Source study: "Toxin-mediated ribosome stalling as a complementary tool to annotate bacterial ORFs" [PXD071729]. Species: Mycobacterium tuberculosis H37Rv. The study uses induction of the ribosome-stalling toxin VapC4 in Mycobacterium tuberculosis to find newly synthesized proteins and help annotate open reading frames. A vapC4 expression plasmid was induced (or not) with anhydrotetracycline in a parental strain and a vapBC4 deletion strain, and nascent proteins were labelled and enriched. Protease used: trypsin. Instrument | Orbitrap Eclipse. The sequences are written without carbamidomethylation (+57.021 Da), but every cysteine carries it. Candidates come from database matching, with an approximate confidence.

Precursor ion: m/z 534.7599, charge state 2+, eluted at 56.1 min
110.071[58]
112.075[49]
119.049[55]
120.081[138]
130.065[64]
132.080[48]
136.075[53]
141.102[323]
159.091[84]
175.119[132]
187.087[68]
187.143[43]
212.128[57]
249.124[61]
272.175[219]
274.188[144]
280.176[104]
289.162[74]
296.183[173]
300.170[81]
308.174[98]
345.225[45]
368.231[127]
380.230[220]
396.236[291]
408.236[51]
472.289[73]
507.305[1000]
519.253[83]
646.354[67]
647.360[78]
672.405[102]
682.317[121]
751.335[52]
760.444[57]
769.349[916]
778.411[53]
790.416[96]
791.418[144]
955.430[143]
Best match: LWSYTENR 99%
Chemical formula: C48H69N13O15 | Calculated mass: 1067.5036 Da | Source protein: Conserved protein (Rv1628c, O06145) | Location: 66-73 | Order taken from the database: T5-E6
Assigned peaks:
m/z 136.075: immonium Y
m/z 159.091: immonium W
m/z 175.119: y1
m/z 272.175: a2
m/z 289.162: y2
m/z 300.170: b2
m/z 519.253: y4
m/z 682.317: y5
m/z 751.335: y6-H2O
m/z 769.349: y6
m/z 955.430: y7